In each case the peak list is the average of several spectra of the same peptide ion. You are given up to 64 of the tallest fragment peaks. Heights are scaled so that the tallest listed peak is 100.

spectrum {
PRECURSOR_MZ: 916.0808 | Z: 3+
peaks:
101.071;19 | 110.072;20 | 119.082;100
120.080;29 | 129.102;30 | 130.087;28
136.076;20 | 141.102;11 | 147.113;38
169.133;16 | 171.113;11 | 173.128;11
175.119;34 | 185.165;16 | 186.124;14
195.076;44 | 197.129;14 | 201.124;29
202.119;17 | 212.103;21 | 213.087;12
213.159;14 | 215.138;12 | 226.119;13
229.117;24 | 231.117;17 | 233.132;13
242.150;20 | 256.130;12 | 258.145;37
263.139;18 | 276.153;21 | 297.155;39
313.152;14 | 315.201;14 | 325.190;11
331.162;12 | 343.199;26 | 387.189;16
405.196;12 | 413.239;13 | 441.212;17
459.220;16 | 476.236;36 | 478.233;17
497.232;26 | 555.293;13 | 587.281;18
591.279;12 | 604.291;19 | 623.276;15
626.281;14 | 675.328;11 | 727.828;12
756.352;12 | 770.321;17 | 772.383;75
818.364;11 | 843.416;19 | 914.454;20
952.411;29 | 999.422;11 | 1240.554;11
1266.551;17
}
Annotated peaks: 147.113 (y1) | 276.153 (y2) | 405.196 (y3) | 476.236 (y4) | 604.291 (y5) | 675.328 (y6) | 772.383 (y7) | 843.416 (y8) | 914.454 (y9) | 1266.551 (y13) | 770.321 (y16^2) | 331.162 (b3) | 459.220 (b5) | 129.102 (y1-H2O) | 130.087 (y1-NH3) | 258.145 (y2-H2O) | 387.189 (y3-H2O) | 587.281 (y5-NH3) | 212.103 (b2-H2O) | 213.087 (b2-NH3) | 313.152 (b3-H2O) | 441.212 (b5-H2O) | 202.119 (a2) | 242.150 (internal-GAL) | 297.155 (internal-PAQ) | 343.199 (internal-TGAL) | 497.232 (internal-PAQAE) | 626.281 (internal-PAQAEE) | 101.071 (imm Q) | 120.080 (imm F)
Proposed sequence: TQTGALIM(+15.99)IFDSADGAADAAPAQAEEK plus a potassium ion in place of a proton (+37.956 Da), site not determined - 0.99
Protein match: Dihydrolipoyllysine-residue acetyltransferase component of pyruvate dehydrogenase complex (aceF, P06959)
Location: 65-91
Species: Escherichia coli

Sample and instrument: In terms of species, the sample is from Escherichia coli. Acquired with HCD fragmentation.